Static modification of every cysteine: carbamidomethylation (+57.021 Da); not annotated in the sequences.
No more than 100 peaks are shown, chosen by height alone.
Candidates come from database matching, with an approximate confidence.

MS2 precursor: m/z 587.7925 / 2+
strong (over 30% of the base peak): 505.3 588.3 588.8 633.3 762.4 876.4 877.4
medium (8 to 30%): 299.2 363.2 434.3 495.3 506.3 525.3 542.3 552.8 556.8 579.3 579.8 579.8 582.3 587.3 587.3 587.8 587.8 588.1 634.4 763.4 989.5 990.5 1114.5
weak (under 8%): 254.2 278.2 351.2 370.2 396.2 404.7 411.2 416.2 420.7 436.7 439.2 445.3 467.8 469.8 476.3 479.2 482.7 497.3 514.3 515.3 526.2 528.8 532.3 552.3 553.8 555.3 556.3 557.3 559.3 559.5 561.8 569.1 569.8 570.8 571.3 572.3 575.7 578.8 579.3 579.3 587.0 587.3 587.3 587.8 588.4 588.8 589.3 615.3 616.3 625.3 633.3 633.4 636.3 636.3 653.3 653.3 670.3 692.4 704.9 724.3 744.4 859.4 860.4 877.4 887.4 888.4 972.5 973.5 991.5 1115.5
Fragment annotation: {"363.2": "y3 +RST", "434.3": "y4 +A", "505.3": "y5 +A", "633.3": "y6 +Q", "762.4": "y7 +E", "876.4": "y8 +N", "989.5": "y9 +L", "495.3": "y9++", "299.2": "b3 +ANL", "542.3": "b5 +NE", "670.3": "b6 +Q", "416.2": "y4-H2O", "615.3": "y6-H2O", "744.4": "y7-H2O", "859.4": "y8-NH3", "972.5": "y9-NH3", "396.2": "b4-NH3", "525.3": "b5-NH3", "653.3": "b6-NH3", "724.3": "b7-NH3", "514.3": "a5", "506.3": "y5 13C", "763.4": "y7 13C", "877.4": "y8 13C", "990.5": "y9 13C"}
Interpretation: ANLNEQAARST
ID confidence: almost certain, 99%
Runners-up: none close
Mods: none | Error: -2.9 ppm | Bonds covered: 7 of 10 | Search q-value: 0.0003 | Protein: Alpha-internexin (INA, Q16352) | Protein positions: 292-302 | Specificity: one end was not made by the enzyme

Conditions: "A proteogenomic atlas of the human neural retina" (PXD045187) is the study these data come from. Sample: Homo sapiens. Sample details: material: neural retina; clinical group: healthy (no visual impairment). enzyme=chymotrypsin. MS/MS acquired on timsTOF Pro 2. Low-resolution MS/MS; allow 0.5 m/z on fragment masses.